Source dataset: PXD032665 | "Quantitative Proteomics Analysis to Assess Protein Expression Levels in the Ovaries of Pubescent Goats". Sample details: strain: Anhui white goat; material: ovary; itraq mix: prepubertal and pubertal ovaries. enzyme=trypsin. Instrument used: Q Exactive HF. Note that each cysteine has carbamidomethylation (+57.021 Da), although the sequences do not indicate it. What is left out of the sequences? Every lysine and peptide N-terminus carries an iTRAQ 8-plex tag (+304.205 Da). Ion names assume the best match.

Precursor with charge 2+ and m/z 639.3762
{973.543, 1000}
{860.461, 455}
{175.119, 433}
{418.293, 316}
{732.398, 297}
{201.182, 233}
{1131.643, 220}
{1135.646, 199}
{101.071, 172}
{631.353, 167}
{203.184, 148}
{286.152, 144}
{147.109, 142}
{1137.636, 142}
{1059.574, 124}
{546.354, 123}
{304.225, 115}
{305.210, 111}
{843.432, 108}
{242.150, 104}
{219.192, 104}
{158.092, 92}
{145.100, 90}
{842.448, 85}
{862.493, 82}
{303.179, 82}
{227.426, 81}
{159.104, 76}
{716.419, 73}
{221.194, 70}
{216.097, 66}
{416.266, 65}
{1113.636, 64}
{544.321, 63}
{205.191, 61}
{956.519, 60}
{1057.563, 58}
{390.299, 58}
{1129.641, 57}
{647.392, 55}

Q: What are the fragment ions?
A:
175.119,y(1) +R
303.179,y(2) +Q
416.266,y(3) +L
544.321,y(4) +Q
631.353,y(5) +S
732.398,y(6) +T
860.461,y(7) +Q
418.293,b(1) +L
546.354,b(2) +Q
862.493,b(5) +TSQ
158.092,y(1)-17
286.152,y(2)-17
842.448,y(7)-18
843.432,y(7)-17
716.419,b(4)-18
390.299,a(1)
216.097,internal-SQ
242.150,internal-QL
101.071,immonium Q
305.210,tag ion

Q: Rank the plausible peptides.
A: LQTSQLQR
Assignment confidence: high

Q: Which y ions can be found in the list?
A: y1, y2, y3, y4, y5, y6 and y7.